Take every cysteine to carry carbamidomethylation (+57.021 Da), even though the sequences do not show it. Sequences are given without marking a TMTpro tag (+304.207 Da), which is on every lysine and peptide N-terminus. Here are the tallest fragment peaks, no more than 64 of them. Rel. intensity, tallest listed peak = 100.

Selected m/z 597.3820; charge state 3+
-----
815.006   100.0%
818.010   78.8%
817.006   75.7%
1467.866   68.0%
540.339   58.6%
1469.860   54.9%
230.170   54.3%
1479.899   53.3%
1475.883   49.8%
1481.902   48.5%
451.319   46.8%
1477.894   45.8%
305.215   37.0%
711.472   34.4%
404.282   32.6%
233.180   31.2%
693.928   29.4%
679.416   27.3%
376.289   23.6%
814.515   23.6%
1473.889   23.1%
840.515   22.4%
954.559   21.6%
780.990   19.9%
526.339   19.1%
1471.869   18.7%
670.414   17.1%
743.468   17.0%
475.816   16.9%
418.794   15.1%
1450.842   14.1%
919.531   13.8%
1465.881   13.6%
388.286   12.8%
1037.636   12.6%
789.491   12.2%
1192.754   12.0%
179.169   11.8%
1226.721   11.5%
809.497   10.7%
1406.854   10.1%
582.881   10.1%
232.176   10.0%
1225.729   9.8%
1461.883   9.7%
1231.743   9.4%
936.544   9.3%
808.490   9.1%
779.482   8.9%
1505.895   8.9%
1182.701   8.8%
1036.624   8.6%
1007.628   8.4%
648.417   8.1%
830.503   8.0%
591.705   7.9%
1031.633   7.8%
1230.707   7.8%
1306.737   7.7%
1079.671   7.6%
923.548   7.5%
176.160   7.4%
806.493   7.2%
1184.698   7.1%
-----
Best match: VKNELFK 0.99
Molecular formula: C65[13C]21H143N13[15N]6O20; Calculated monoisotopic mass: 1789.1283 Da; Backbone bonds with an ion: 6 of 6; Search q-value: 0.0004; From protein: Hydroxyacyl-coenzyme A dehydrogenase, mitochondrial (HADH, Q16836); Position in protein: 126-132
Annotation: 305.215 intact tag; 376.289 a1; 404.282 b1; 418.794 b2^2; 451.319 y1; 475.816 b3^2; 540.339 b4^2; 591.705 prec-NH3^3; 670.414 b6^2; 693.928 y6^2; 711.472 y3; 840.515 y4; 936.544 y5-H2O; 954.559 y5; 1079.671 b4; 1192.754 b5

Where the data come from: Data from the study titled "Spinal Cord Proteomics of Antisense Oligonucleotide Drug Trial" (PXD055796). The sample originates from Homo sapiens. Digestion enzyme: trypsin. Instrument used: Orbitrap Astral. Fragmentation used: HCD.